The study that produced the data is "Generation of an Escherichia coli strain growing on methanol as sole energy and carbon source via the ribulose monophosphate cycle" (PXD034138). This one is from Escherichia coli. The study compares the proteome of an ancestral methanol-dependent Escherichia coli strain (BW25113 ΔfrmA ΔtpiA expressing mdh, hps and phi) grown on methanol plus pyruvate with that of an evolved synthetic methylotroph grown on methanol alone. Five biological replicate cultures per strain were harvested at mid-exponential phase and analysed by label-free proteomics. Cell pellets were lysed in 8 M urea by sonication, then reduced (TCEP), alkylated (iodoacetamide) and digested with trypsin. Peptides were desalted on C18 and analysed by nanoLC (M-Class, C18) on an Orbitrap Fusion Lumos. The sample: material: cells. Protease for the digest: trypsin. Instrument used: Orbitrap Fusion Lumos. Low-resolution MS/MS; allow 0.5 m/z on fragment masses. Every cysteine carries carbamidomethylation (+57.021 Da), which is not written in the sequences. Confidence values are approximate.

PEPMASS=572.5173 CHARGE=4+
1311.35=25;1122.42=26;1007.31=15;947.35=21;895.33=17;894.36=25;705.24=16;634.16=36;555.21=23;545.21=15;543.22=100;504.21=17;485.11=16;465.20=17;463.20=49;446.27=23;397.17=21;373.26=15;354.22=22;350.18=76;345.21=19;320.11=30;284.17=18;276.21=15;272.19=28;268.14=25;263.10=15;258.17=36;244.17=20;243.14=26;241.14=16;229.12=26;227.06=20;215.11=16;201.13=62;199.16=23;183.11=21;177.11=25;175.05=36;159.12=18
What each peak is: 175.05 y1 +R | 463.20 y3 +CK | 894.36 y7 | 1007.31 y8 +L | 504.21 y8^2 | 1122.42 y9 +D | 634.16 b6 | 705.24 y5-H2O or b19^3 | 895.33 y7 isotope
Likeliest peptide: DAKGDFVGFDIDLGNEMCKR (confidence 0.90)
Modified residues: only the fixed ones; Molecular formula: C97H151N27O33S2; Calculated monoisotopic mass: 2286.0409 Da; Precursor mass error: -0.4 ppm; Bond coverage: 6 of 19; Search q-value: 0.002; Neutral mass: 2286.040 Da; Order not fixed by the main ion series: D1-F6, V7-I11, G14-M17, C18-K19